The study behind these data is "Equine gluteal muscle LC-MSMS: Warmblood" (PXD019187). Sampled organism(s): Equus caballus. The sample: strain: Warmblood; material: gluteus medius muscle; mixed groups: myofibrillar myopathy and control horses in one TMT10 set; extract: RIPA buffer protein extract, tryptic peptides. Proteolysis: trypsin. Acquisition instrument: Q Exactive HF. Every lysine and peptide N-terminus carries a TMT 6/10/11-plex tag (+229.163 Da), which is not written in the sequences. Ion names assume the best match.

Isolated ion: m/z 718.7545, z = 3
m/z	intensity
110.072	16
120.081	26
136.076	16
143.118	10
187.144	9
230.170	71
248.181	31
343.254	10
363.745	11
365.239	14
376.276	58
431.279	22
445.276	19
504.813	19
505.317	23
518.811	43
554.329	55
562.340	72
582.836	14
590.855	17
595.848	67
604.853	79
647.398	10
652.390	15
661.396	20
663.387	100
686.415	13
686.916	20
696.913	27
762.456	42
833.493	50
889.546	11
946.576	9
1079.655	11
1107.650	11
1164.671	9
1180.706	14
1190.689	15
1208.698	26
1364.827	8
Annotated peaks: 376.276: y1, 505.317: y2, 562.340: y3, 663.387: y4, 762.456: y5, 833.493: y6, 946.576: y7, 363.745: b4 2+, 889.546: b5, 445.276: b5 2+, 518.811: b6 2+, 1107.650: b7, 554.329: b7 2+, 1208.698: b8, 604.853: b8 2+, 661.396: b9 2+, 696.913: b10 2+, 1190.689: b8-H2O, 595.848: b8-H2O 2+, 652.390: b9-H2O 2+, 1079.655: a7, 1180.706: a8, 120.081: imm. F, 136.076: imm. Y, 230.170: cleaved tag
Candidate: RVIQYFATIAVTGEK
Posterior probability: 0.99
PTMs: only the fixed ones; Molecular formula: C94[13C]8H166N22[15N]2O26; Calculated monoisotopic mass: 2153.2614 Da; Error: -9.2 ppm; Matched intensity: 80%; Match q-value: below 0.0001; Residues whose order the peaks leave open: R1-Q4